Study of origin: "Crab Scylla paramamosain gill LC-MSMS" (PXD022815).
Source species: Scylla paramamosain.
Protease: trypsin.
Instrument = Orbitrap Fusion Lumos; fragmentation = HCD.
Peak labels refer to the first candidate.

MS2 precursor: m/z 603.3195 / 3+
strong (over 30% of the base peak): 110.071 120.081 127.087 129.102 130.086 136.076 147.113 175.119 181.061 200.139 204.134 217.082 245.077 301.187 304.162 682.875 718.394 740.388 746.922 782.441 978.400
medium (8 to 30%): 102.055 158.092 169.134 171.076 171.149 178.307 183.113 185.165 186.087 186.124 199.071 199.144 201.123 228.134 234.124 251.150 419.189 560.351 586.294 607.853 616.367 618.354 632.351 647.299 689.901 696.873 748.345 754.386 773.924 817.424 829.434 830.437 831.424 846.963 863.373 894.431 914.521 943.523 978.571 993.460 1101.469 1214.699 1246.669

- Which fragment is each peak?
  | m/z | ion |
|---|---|
| 217.082 | a2 |
| 129.102 | y1-H2O |
| 245.077 | b2 |
| 301.187 | y3 |
| 147.113 | y1 |
| 120.081 | immonium F |
| 130.086 | y1-NH3 |
| 746.922 | y13++ |
| 204.134 | y2 |
| 754.386 | b13++ |
| 978.571 | y9 |
| 102.055 | immonium E |
| 616.367 | y11++ |
| 689.901 | y12++ |
| 773.924 | y14-NH3++ |
| 607.853 | y11-NH3++ |
| 186.124 | y2-H2O |
| 1214.699 | y11-NH3 |
| 846.963 | y15++ |
| 831.424 | b15++ |

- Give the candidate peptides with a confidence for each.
  DEANFPRPVRPVEPGK
How sure: 0.98

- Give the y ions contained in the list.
  y1, y2, y3, y9, y11, y12, y13 and y15.

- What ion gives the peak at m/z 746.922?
  The ion y13++ accounts for m/z 746.922: the last 13 residues (NFPRPVRPVEPGK), charge 2+.

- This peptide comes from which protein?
  ATP synthase subunit b (O3P69_016111, A0AAW0TA60), residues 130 to 145.